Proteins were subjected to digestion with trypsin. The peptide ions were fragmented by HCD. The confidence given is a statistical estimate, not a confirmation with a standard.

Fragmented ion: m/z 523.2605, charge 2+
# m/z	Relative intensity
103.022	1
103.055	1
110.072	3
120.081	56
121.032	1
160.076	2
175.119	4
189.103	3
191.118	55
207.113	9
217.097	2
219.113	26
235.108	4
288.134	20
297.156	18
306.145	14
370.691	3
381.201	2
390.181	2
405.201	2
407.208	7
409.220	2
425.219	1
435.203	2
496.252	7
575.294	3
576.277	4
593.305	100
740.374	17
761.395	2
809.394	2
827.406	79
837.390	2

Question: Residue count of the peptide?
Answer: 9 residues long.

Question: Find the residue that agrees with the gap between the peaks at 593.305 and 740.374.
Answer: Measured gap 147.069 versus residue mass 147.068: a match to phenylalanine (F).

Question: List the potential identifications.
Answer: AFSFPSSFR (prob. 0.99)

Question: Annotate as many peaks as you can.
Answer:
ion	m/z
y1	175.119
y3	409.220
y4	496.252
y5	593.305
y5++	297.156
y6	740.374
y6++	370.691
y7	827.406
b2	219.113
b3	306.145
y5-H2O	575.294
y5-NH3	576.277
y7-H2O	809.394
y7-H2O++	405.201
b3-H2O	288.134
b4-H2O	435.203
a2	191.118
FS-CO internal	207.113
FS-H2O internal	217.097
FS internal	235.108
immonium F	120.081

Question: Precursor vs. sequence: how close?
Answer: m/z calculated: 523.2587. Resulting error: +3.4 ppm.

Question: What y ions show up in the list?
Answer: y1, y3, y4, y5, y6 and y7.

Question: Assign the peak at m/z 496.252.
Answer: The peak at m/z 496.252 comes from y4, that is, the last 4 residues (SSFR), charge 1+.

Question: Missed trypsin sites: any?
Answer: None.